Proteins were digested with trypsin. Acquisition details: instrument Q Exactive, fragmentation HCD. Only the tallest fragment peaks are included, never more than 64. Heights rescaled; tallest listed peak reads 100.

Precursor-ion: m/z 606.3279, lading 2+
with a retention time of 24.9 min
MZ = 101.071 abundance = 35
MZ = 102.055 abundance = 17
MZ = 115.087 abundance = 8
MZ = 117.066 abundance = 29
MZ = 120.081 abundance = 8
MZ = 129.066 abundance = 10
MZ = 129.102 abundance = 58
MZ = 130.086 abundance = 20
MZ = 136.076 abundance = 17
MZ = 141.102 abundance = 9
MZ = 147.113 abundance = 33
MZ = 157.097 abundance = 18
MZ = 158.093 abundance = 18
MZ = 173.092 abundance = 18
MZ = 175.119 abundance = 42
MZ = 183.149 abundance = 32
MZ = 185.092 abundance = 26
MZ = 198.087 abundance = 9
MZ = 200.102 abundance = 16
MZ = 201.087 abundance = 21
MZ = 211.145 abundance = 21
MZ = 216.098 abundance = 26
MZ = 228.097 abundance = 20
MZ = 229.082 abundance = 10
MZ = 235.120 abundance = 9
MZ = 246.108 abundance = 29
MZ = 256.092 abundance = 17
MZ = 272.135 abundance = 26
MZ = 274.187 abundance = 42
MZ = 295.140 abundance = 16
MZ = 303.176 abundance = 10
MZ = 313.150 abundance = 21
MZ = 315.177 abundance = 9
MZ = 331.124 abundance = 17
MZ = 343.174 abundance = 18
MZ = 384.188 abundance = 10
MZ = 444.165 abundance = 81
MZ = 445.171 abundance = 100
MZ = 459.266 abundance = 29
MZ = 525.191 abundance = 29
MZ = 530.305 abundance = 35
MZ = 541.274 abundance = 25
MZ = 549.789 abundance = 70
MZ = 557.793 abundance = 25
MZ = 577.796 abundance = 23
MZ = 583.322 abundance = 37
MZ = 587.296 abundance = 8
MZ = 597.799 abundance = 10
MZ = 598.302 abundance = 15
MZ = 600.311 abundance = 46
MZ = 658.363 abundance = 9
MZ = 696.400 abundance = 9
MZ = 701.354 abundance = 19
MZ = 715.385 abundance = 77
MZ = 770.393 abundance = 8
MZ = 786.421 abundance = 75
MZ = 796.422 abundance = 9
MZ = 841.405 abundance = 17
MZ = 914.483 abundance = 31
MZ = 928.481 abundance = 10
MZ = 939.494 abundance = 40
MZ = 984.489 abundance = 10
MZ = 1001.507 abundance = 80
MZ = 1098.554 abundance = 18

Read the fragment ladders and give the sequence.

Precursor record: m/z 606.3279 | charge 2+ | neutral mass 1210.641 Da.

y ladder, starting at 19.018 for water plus a proton, read from the C-terminus:
y1 175.119: +156.101 = R
y2 303.176: +128.057 = Q
y(n) 459.266: +156.090 = tentatively R, or G + V, order unknown
y(n) 530.305: +71.039 = A
y(n) 658.363: +128.058 = Q
y(n) 715.385: +57.022 = G
y(n) 786.421: +71.036 = A
y(n) 914.483: +128.062 = Q
y(n) 1001.507: +87.024 = S
y(n) 1098.554: +97.047 = P
The whole peptide (MH+) lies 113.09 above the last y ion, matching L/I

That gives LPSQAGQA(156.090 Da)QR; these steps do not settle the rest. L stands for leucine or isoleucine, which have the same mass.

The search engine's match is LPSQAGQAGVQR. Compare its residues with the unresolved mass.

156.090 = GV (calculated 156.090)
The whole peptide comes to 1210.642 Da, against 1210.641 measured.

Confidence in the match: very high, 99%
Matched peaks:
101.071,immonium Q
158.093,y1-NH3
175.119,y1
183.149,a2
211.145,b2
295.140,internal-PSQ-H2O
303.176,y2
313.150,internal-PSQ
384.188,internal-PSQA
459.266,y4
530.305,y5
541.274,y11-NH3 2+
549.789,y11 2+
658.363,y6
715.385,y7
786.421,y8
914.483,y9
984.489,y10-NH3
1001.507,y10
1098.554,y11